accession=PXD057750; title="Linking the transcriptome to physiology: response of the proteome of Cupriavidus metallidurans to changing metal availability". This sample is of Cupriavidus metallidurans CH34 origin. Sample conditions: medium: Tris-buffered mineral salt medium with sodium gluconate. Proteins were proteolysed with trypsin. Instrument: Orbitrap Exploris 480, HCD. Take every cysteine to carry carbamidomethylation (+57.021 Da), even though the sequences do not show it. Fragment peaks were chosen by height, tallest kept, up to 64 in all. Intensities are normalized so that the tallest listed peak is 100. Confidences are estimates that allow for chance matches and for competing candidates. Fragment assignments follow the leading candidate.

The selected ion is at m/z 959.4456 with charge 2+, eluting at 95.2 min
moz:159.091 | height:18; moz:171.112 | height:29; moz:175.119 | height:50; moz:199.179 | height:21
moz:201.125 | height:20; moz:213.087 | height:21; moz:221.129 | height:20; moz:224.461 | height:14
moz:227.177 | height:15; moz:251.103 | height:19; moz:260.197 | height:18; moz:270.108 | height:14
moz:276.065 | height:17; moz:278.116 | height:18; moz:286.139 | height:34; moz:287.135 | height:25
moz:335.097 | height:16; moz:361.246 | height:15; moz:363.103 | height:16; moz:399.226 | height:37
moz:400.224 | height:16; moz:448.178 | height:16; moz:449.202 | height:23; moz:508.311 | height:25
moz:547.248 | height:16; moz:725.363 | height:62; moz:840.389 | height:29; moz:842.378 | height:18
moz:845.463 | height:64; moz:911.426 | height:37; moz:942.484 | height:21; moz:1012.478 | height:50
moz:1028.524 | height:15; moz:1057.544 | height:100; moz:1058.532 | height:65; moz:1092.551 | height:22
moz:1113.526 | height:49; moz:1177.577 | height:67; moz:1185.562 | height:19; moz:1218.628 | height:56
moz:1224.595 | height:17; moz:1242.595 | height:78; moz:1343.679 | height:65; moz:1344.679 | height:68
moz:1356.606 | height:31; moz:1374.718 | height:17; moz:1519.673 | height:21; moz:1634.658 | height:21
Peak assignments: 171.112 b2, 260.197 y2, 286.139 int(GID), 361.246 y3, 399.226 b4, 449.202 int(GIDY), 508.311 y4, 725.363 y6, 840.389 y7, 911.426 y8, 1012.478 y9, 1113.526 y10, 1356.606 y12, 1519.673 y13
Matches:
#1 LGIDYNETTADGCFTLK (firm, 99%)
Modified residues: only the fixed ones
Precursor error: -3.1 ppm
Matched intensity: 30%
Backbone bonds with an ion: 11 of 16
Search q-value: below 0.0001
Taxon: Cupriavidus metallidurans
Neutral mass: 1916.877 Da